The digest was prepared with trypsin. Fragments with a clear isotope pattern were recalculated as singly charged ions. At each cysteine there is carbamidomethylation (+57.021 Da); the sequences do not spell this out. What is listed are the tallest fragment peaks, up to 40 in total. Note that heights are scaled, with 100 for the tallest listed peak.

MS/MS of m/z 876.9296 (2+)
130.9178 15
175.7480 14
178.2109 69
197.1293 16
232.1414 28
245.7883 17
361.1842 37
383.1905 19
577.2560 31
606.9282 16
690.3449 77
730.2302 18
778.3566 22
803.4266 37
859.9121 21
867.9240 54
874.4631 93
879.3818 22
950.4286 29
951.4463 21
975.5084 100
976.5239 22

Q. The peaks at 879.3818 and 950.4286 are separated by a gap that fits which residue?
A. A gap of 71.0468 fits alanine (A), residue mass 71.0371.

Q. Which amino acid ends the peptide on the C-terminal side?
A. R = arginine.

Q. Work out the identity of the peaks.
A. 232.1414 y2+ +GR | 361.1842 y3+ +E | 577.2560 y5+ +TD | 690.3449 y6+ +L | 803.4266 y7+ +I | 874.4631 y8+ +A | 975.5084 y9+ +T | 383.1905 b4+ | 778.3566 b8+ | 879.3818 b9+ +T | 950.4286 b10+ +A | 197.1293 a2+ | 867.9240 precursor-H2O++

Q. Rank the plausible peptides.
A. (-17.03)-QISAGSNHTAILTDEGR
Assignment confidence: 99%

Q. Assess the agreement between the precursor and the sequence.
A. The error is +0.5 ppm relative to the theoretical m/z of 876.9292.

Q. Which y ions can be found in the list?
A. y2, y3, y5, y6, y7, y8 and y9.

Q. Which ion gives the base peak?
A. m/z 975.5084 is labelled y9+, which refers to the last 9 residues (TAILTDEGR), charge 1+.